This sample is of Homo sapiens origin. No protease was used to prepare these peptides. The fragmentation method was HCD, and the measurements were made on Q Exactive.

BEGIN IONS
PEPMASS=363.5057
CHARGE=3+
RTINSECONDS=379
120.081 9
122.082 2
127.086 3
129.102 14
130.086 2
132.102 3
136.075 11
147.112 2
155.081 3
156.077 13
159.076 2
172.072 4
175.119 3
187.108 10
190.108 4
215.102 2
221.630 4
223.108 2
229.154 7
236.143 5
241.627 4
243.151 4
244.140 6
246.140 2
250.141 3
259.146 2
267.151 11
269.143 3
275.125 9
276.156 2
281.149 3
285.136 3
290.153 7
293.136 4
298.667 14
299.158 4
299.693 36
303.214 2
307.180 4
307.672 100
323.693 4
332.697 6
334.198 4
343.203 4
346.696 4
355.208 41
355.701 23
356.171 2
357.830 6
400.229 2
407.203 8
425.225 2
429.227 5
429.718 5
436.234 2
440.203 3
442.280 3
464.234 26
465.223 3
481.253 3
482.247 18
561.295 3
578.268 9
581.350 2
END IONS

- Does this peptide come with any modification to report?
  No, none to report.

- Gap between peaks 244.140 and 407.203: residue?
  Taking the difference yields 163.063, in agreement with tyrosine (Y), residue mass 163.063.

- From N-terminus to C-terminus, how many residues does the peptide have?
  Residues: 9.

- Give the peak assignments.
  {"156.077": "y(1) +H", "293.136": "y(2) +H", "440.203": "y(3) +F", "244.140": "b(2) +RS", "407.203": "b(3) +Y", "578.268": "b(5) +GN", "275.125": "y(2)-18", "357.830": "p-17^3+", "120.081": "imm. F", "136.075": "imm. Y"}

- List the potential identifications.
  RSYGNAFHH 0.99

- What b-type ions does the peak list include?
  b2, b3 and b5.

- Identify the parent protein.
  Forkhead box protein N2 (FOXN2, P32314), residues 272 to 280.

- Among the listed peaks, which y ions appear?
  y1, y2 and y3.